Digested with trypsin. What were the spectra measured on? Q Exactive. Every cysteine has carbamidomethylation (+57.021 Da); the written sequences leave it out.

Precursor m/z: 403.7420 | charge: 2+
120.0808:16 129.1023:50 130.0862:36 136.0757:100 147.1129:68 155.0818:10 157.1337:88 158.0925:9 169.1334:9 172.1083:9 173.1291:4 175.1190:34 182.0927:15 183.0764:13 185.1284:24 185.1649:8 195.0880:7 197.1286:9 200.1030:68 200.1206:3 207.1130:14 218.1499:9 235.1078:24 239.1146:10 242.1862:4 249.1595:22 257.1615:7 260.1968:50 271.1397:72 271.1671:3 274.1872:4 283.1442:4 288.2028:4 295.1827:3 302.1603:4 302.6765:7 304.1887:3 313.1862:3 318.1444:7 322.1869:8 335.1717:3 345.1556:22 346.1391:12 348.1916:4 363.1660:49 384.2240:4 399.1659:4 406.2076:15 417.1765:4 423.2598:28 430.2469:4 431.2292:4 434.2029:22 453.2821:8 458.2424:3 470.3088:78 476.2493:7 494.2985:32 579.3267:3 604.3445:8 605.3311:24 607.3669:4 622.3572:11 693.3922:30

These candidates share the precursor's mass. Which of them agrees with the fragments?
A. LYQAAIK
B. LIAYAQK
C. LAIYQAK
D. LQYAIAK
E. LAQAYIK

It is E, LAQAYIK. Matched b and y ions by option: 4 for A, 2 for B, 5 for C, 4 for D and 9 for E.

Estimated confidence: 0.99
Annotated peaks:
- 147.11: y1
- 260.20: y2
- 423.26: y3
- 494.30: y4
- 622.36: y5
- 693.39: y6
- 185.13: b2
- 313.19: b3
- 384.22: b4
- 129.10: y1-H2O
- 130.09: y1-NH3
- 242.19: y2-H2O
- 605.33: y5-NH3
- 157.13: a2
- 172.11: int AQ-CO
- 200.10: int AQ
- 207.11: int AY-CO
- 235.11: int AY
- 271.14: int AQA
- 348.19: int AYI
- 363.17: int QAY
- 434.20: int AQAY
- 476.25: int QAYI
- 136.08: imm. Y